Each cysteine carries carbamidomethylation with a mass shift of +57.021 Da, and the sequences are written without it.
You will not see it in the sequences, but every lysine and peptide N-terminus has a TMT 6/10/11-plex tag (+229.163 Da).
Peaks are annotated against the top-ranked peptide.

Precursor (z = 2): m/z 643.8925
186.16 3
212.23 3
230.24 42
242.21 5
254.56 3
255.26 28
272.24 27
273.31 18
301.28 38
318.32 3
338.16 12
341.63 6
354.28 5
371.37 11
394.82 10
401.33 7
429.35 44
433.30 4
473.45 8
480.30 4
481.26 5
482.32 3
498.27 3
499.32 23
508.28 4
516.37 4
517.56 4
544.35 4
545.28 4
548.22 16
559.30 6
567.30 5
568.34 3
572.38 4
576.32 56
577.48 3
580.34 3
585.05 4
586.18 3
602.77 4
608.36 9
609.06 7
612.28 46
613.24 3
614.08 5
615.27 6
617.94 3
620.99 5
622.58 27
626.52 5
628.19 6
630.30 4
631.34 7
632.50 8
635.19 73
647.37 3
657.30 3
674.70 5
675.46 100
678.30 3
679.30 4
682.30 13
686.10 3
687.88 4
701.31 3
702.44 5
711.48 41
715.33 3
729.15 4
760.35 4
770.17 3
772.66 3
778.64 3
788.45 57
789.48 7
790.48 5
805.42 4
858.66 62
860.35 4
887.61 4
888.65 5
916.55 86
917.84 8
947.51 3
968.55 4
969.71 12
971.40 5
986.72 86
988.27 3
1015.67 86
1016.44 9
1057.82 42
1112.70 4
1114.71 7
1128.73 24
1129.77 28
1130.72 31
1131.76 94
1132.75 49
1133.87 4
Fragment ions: {"272.24": "y2 +PR", "371.37": "y3 +V", "499.32": "y4 +Q", "612.28": "y5 +I", "711.48": "y6 +V", "858.66": "y7 +F", "986.72": "y8 +Q", "301.28": "b1 +A", "429.35": "b2 +Q", "576.32": "b3 +F", "675.46": "b4 +V", "788.45": "b5 +I", "916.55": "b6 +Q", "1015.67": "b7 +V", "1112.70": "b8 +P", "255.26": "y2-NH3", "354.28": "y3-NH3", "559.30": "b3-NH3", "401.33": "a2", "888.65": "a6", "635.19": "precursor-H2O 2+", "577.48": "b3 iso1", "613.24": "y5 iso1", "789.48": "b5 iso1"}
Interpretation: AQFVIQVPR, probability 99%
Modifications: only the fixed ones
Calculated monoisotopic mass: 1285.7709 Da
Mass error: -0.4 ppm
Explained intensity: 57%
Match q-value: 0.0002
Observed mass: 1285.770 Da

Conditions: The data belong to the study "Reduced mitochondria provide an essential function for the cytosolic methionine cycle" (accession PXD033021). Organism: Paratrimastix pyriformis. Sample details: material: cells; tmt channels: differential centrifugation subcellular fractions (LOPIT). Proteolytic enzyme: trypsin. The mass spectrometer used was Orbitrap Fusion, with CID as the fragmentation method. Fragment tolerance: 0.5 m/z.